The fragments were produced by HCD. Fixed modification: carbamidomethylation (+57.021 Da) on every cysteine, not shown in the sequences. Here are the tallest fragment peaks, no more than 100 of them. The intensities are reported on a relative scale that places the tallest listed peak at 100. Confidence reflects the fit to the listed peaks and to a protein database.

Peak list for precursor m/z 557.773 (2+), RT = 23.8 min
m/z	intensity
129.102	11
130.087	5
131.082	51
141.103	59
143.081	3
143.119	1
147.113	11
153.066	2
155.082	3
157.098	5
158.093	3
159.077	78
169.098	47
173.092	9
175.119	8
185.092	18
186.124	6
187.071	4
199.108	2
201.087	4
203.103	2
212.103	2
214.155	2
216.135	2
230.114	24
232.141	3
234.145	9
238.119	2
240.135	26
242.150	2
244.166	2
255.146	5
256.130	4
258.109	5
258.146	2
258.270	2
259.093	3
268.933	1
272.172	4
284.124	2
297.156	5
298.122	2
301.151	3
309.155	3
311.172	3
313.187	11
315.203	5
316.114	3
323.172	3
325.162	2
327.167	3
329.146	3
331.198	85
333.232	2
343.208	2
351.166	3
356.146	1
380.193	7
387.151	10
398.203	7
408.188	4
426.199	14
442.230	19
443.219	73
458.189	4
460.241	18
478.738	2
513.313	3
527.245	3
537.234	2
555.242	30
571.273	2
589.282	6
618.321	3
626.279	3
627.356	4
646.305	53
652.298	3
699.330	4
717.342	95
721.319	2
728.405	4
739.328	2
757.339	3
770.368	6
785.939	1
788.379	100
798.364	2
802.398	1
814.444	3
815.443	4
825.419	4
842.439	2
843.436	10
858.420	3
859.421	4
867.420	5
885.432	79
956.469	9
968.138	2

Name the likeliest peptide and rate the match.
SAAPAAGEEPSK - very high, 99%

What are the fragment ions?
y(1)+ +K	147.113
y(2)+ +S	234.145
y(3)+ +P	331.198
y(4)+ +E	460.241
y(5)+ +E	589.282
y(6)+ +G	646.305
y(7)+ +A	717.342
y(8)+ +A	788.379
y(9)+ +P	885.432
y(9)++	443.219
y(10)+ +A	956.469
y(10)++	478.738
b(2)+ +SA	159.077
b(3)+ +A	230.114
b(4)+ +P	327.167
b(5)+ +A	398.203
y(1)-H2O+	129.102
y(1)-NH3+	130.087
y(2)-H2O+	216.135
y(3)-H2O+	313.187
y(4)-H2O+	442.230
y(5)-H2O+	571.273
y(7)-H2O+	699.330
y(8)-H2O+	770.368
y(9)-H2O+	867.420
b(3)-H2O+	212.103
b(4)-H2O+	309.155
b(5)-H2O+	380.193
a(2)+	131.082
AP-CO internal	141.103
AA internal	143.081
PS-CO internal	157.098
AP internal	169.098
PS internal	185.092
GE internal	187.071
AAP internal	240.135
AGE internal	258.109
EE internal	259.093
PAAG internal	297.156
AAPA internal	311.172
GEE internal	316.114
AAGE internal	329.146
EEP internal	356.146
AGEE internal	387.151
PAAGE internal	426.199
PAAGEE internal	555.242